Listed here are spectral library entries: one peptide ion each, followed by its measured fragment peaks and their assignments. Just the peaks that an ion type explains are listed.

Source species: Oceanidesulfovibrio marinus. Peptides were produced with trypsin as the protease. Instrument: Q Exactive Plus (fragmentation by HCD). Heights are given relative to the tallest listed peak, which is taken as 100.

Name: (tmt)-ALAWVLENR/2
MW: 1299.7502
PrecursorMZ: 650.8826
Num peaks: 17
102.055 34 immonium E
158.092 10 y1-NH3
159.091 100 immonium W
175.119 70 y1
230.170 62 tag ion
272.135 12 y2-NH3
289.161 48 y2
301.207 29 b1
414.290 37 b2
485.327 29 b3
642.371 11 prec-NH3++
671.408 21 b4
770.475 27 b5
883.562 12 b6
887.474 16 y7
1000.557 11 y8
1012.603 14 b7
Confidence in the match: very high

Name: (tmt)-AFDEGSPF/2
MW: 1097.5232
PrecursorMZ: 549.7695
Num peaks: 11
102.055 9 immonium E
120.081 15 immonium F
230.170 41 tag ion
263.139 100 y2
301.207 9 b1
563.301 18 b3
692.343 8 b4
749.366 17 b5
808.403 24 a6
818.387 10 b6-H2O
836.396 21 b6
Confidence in the match: high

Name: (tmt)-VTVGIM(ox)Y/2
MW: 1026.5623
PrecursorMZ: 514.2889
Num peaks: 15
136.076 32 immonium Y
182.081 17 y1
230.170 31 tag ion
265.118 28 y2-CH4SO
301.243 5 a1
311.105 4 y2-H2O
329.116 18 y2
329.238 14 b1
430.286 11 b2
482.289 19 prec-CH4SO++
529.355 11 b3
586.375 100 b4
671.464 13 a5
699.459 60 b5
846.494 4 b6
Confidence in the match: very high

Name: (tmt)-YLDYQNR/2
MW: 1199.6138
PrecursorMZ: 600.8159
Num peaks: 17
101.071 8 immonium Q
112.087 14 immonium R-NH3
136.076 28 immonium Y
158.092 11 y1-NH3
175.119 68 y1
230.170 83 tag ion
272.136 16 y2-NH3
365.238 11 a1
393.234 23 b1
506.317 13 b2
563.258 9 y4-NH3
580.284 89 y4
621.344 100 b3
695.311 9 y5
784.409 16 b4
808.395 13 y6
912.465 12 b5
Confidence in the match: very high